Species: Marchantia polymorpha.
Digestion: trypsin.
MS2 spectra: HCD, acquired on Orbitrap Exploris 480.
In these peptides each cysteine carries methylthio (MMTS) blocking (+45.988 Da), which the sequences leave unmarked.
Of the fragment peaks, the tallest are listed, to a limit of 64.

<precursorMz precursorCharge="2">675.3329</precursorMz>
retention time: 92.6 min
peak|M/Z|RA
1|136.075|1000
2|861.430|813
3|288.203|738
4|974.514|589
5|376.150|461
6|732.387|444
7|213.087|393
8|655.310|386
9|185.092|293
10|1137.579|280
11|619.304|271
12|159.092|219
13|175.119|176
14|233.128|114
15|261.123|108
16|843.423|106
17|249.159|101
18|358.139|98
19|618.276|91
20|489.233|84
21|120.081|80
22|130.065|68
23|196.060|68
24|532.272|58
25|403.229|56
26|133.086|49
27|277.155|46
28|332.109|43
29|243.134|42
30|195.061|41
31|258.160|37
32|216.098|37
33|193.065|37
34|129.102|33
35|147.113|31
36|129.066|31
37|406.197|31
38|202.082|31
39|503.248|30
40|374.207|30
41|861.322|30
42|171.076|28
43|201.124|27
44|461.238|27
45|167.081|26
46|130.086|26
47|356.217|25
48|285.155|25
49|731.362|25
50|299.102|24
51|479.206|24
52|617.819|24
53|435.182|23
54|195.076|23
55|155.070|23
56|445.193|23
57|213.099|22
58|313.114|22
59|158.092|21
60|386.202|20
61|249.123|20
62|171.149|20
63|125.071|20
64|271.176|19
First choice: DPYLELSEDIR (confidence 0.99)
Calculated monoisotopic mass: 1348.6511 Da
Precursor mass error: +0.1 ppm
Explained intensity: 82%
Organism: Marchantia polymorpha
Fragment ions:
* 136.075 = imm(Y)
* 158.092 = y1-NH3+
* 175.119 = y1+
* 185.092 = a2+
* 195.076 = b2-H2O+
* 201.124 = internal-LS
* 213.087 = b2+
* 233.128 = internal-PY-CO
* 243.134 = internal-LE
* 249.159 = internal-YL-CO
* 261.123 = internal-PY
* 271.176 = y2-NH3+
* 277.155 = internal-YL
* 288.203 = y2+
* 332.109 = internal-SED
* 356.217 = internal-LEL
* 358.139 = b3-H2O+
* 374.207 = internal-PYL
* 376.150 = b3+
* 386.202 = y3-NH3+
* 403.229 = y3+
* 406.197 = internal-YLE
* 445.193 = internal-LSED
* 461.238 = a4+
* 489.233 = b4+
* 503.248 = internal-PYLE
* 532.272 = y4+
* 617.819 = y10++
* 618.276 = b5+
* 619.304 = y5+
* 731.362 = b6+
* 732.387 = y6+
* 843.423 = y7-H2O+
* 861.430 = y7+
* 974.514 = y8+
* 1137.579 = y9+